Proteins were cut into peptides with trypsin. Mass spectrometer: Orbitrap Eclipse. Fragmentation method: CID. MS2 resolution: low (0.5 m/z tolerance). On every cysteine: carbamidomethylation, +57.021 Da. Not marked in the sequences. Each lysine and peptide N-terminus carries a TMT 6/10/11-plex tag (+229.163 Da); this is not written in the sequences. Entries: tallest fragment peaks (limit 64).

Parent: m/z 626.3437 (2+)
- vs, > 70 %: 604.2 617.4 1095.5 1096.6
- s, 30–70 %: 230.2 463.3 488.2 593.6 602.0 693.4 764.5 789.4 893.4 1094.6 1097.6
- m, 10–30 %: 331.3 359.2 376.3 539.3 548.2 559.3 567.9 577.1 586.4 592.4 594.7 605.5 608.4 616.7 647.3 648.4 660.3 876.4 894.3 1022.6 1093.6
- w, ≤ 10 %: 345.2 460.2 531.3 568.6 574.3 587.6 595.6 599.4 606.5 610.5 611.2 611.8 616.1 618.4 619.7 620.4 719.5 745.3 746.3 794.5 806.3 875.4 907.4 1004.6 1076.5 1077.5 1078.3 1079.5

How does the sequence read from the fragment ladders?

The precursor at m/z 626.3437 with charge 2+ has a neutral mass of 1250.673 Da.

The y series goes from the C-terminus, and its starting value is water plus a proton (19.018):
y1 376.3: +357.3 = K(+229.16)
y2 463.3: +87.0 = S
y3 592.4: +129.1 = E
y4 693.4: +101.0 = T
y5 764.5: +71.1 = A
y6 893.4: +128.9 = E
The whole peptide (MH+) lies 358.3 above the last y ion, matching E with the terminal +229.16

b series | from N-terminus | start H+ (1.007):
b1 359.2: +358.2 = E with the terminal +229.16
b2 488.2: +129.0 = E
b3 559.3: +71.1 = A
b4 660.3: +101.0 = T
b5 789.4: +129.1 = E
b6 876.4: +87.0 = S
MH+ - H2O - last b ion: 357.3 = K(+229.16)

Match: EEATESK, calculated mass 1250.676 Da.

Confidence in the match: 0.99
Explained peaks:
mz,ion
376.3,y1+
463.3,y2+
592.4,y3+
693.4,y4+
764.5,y5+
893.4,y6+
359.2,b1+
488.2,b2+
559.3,b3+
660.3,b4+
789.4,b5+
876.4,b6+
574.3,y3-H2O+
875.4,y6-H2O+
331.3,a1+
460.2,a2+
531.3,a3+
617.4,prec-H2O++
894.3,y6+ isotope